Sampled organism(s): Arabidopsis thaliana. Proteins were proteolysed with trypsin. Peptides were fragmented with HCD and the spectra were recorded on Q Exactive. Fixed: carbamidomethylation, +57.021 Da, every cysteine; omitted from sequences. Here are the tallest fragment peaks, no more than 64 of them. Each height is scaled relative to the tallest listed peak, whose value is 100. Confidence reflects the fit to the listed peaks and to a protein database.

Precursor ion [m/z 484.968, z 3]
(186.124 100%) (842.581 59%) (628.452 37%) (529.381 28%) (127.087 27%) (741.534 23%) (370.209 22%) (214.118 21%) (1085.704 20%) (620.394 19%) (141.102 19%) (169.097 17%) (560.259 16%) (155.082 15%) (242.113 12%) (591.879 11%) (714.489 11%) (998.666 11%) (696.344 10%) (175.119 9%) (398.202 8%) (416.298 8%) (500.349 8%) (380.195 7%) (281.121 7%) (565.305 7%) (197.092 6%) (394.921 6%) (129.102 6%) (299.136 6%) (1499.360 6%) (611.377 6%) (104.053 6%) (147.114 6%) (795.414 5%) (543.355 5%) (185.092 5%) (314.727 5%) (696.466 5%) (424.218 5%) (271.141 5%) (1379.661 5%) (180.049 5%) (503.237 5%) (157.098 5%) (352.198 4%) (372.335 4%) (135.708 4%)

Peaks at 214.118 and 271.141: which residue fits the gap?
The separation is 57.023, consistent with glycine (G) at residue mass 57.021.

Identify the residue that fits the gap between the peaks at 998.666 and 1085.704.
Gap 87.038: serine (S), residue mass 87.032.

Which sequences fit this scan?
1. NVGPSGVTIVIIRK | 99%

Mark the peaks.
GP-CO internal: 127.087
y_1-H2O: 129.102
y_1: 147.114
GP internal: 155.082
VG internal: 157.098
PS internal: 185.092
a_2: 186.124
b_2-NH3: 197.092
b_2: 214.118
GPS internal: 242.113
b_3: 271.141
GPSG internal: 299.136
y_5++: 314.727
y_11+++: 394.921
y_3: 416.298
y_4: 529.381
y_10++: 543.355
y_11++: 591.879
y_12-H2O++: 611.377
y_12++: 620.394
y_5: 628.452
y_6: 741.534
y_7: 842.581
y_9: 998.666
y_10: 1085.704